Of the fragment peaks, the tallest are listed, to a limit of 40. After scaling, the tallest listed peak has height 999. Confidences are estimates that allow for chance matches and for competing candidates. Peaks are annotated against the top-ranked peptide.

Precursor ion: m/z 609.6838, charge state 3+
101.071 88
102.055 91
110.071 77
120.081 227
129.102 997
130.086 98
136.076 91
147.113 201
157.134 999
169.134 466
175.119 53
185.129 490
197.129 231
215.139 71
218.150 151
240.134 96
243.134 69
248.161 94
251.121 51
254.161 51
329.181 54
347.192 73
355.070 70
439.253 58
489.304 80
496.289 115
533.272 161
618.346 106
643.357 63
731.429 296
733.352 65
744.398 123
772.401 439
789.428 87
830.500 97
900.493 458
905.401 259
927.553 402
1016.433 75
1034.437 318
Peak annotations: 147.113 is y1, 248.161 is y2, 489.304 is y4, 618.346 is y5, 731.429 is y6, 830.500 is y7, 927.553 is y8, 254.161 is b2, 496.289 is b4, 643.357 is b5, 772.401 is b6, 900.493 is b7, 129.102 is y1-H2O, 130.086 is y1-NH3, 175.119 is b3-H2O 2+, 240.134 is b4-NH3 2+, 439.253 is PVIE internal, 101.071 is immonium Q, 102.055 is immonium E, 120.081 is immonium F
Proposed sequence: PRLEFEKPVIELQTK - secure
PTMs: none; Molecular formula: C84H139N21O24; Theoretical neutral mass: 1826.0302 Da; Explained intensity: 51%; Bonds covered: 11 of 14; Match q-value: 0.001; Protein match: Acetyl-coenzyme A carboxylase carboxyl transferase subunit alpha (accA, O34847); Residues: 3-17; Specificity: one end was not made by the enzyme

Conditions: This one is from Bacillus subtilis subsp. subtilis str. 168. The sample: strain: 168. The protease used was trypsin. The instrument was Q Exactive.